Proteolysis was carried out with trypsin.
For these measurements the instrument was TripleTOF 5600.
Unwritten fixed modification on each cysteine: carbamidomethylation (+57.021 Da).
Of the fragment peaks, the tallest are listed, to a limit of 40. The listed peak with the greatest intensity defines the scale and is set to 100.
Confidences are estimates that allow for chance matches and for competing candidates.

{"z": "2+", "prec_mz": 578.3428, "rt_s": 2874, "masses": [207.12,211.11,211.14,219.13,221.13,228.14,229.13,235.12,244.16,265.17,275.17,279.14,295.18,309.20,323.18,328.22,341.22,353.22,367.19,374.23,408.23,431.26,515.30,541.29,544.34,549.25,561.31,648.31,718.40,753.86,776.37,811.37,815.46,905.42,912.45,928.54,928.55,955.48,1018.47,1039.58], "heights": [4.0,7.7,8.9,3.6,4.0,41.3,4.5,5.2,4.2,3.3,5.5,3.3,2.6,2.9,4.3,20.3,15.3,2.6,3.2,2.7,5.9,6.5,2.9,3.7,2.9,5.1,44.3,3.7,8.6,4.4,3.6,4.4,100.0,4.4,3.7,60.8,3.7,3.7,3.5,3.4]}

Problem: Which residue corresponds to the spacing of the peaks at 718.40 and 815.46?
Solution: Taking the difference yields 97.06, in agreement with proline (P), residue mass 97.05.

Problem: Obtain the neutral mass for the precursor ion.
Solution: In daltons, 1154.671, from (m/z − 1.00728) × 2.

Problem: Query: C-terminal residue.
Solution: K = lysine.

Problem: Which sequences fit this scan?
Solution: VQLPSSLGVGAK (very high, 99%)

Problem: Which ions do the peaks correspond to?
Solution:
275.17 y3
374.23 y4
431.26 y5
544.34 y6
718.40 y8
815.46 y9
408.23 y9(2+)
928.54 y10
228.14 b2
341.22 b3
1039.58 y11-NH3
211.11 b2-NH3
211.14 internal LP

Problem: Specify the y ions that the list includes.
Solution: y3, y4, y5, y6, y8, y9 and y10.

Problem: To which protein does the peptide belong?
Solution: Dolichyl-diphosphooligosaccharide--protein glycosyltransferase subunit 1 (LOC110527949, A0A060W2P7), residues 110 to 121.